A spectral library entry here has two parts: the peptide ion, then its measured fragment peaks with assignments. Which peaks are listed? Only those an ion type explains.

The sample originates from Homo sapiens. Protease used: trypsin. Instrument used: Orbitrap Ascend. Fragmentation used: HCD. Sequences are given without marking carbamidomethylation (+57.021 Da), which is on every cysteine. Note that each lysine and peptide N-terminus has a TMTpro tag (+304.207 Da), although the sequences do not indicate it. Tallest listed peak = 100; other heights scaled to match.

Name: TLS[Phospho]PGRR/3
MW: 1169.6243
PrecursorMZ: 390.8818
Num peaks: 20
157.108 2 y1-H2O
158.092 4 y1-NH3
175.119 36 y1
234.637 7 y4-NH3++
243.150 33 y4++
277.661 3 y5-H3PO4++
305.213 4 tag ion
311.182 3 int(PGR)
334.203 6 y6-H3PO4++
358.223 100 parent-H3PO4+++
371.214 13 y3-NH3
378.266 3 a1
388.241 3 y3
406.261 19 b1
468.267 7 y4-NH3
485.293 3 y4
519.345 2 b2
554.315 3 y5-H3PO4
588.368 9 b3-H3PO4
667.399 5 y6-H3PO4
Confidence: very strong

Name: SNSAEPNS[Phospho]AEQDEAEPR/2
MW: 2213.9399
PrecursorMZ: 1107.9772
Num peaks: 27
175.119 18 y1
255.145 18 y2-NH3
272.171 100 y2
392.246 15 b1
472.251 18 y4
506.289 12 b2
583.283 9 y5-H2O
593.322 15 b3
601.294 44 y5
636.364 6 a4
664.359 25 b4
716.320 8 y6
765.407 13 a5
793.401 95 b5
844.378 16 y7
973.423 6 y8
974.423 6 y8 isotope
1004.496 7 b7
1044.460 18 y9
1045.459 19 y9 isotope
1073.519 9 b8-H3PO4
1099.473 23 parent-NH3++
1113.477 7 y10-H3PO4
1114.481 8 y10-H3PO4 isotope
1324.577 44 y12-H3PO4
1422.553 9 y12
1516.688 6 b12-H3PO4
Confidence: very strong

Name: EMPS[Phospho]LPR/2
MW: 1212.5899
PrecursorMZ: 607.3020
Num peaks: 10
175.119 2 y1
255.145 4 y2-NH3
272.171 2 y2
434.257 3 b1
551.329 2 y5-H3PO4
558.313 100 parent-H3PO4++
565.297 4 b2
682.370 4 y6-H3PO4
731.371 1 b4-H3PO4
844.455 4 b5-H3PO4
Confidence: very strong

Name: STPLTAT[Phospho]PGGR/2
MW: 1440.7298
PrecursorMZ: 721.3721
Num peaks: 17
175.119 2 y1
232.140 2 y2
369.188 3 y4-NH3
386.214 35 y4
392.246 3 b1
469.251 2 y5-H3PO4
475.283 2 b2-H2O
493.294 6 b2
672.383 100 parent-H3PO4++
675.436 1 a4
703.430 3 b4
712.366 2 parent-H2O++
804.478 2 b5
851.471 4 y9-H3PO4
875.515 2 b6
952.519 2 y10-H3PO4
958.552 19 b7-H3PO4
Confidence: very strong

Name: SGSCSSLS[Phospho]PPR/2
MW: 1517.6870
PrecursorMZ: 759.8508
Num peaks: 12
175.119 5 y1
272.171 1 y2
351.214 2 y3-H2O
352.198 1 y3-NH3
369.224 18 y3
392.246 1 b1
710.862 100 parent-H3PO4++
750.845 1 parent-H2O++
783.363 2 b5
870.394 2 b6
1029.477 2 y10-H3PO4
1052.500 16 b8-H3PO4
Confidence: very strong

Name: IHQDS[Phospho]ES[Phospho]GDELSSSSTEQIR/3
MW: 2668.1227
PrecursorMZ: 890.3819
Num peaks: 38
175.119 16 y1
288.202 4 y2
305.214 6 tag ion
342.211 10 b3++
390.303 10 a1
399.725 22 b4++
416.261 11 y3
418.298 28 b1
434.235 18 b5-H3PO4++
498.757 13 b6-H3PO4++
527.363 7 a2
545.303 5 y4
555.357 31 b2
582.256 8 b7-H3PO4++
610.287 7 y11-NH3++
646.351 7 y5
668.280 20 b9-H3PO4++
683.416 14 b3
717.269 6 b9++
732.801 25 b10-H3PO4++
733.383 19 y6
781.789 9 b10++
789.342 4 b11-H3PO4++
789.842 6 b11-H3PO4++ isotope
798.443 14 b4
820.414 25 y7
857.724 4 parent-H3PO4+++
858.054 8 parent-H3PO4+++ isotope
867.464 4 b5-H3PO4
907.446 50 y8
976.468 8 y9-H2O
994.478 100 y9
1107.562 34 y10
1218.597 9 y11-H2O
1236.605 21 y11
1351.632 7 y12
1408.652 12 y13
1477.676 11 y14-H3PO4
Confidence: very strong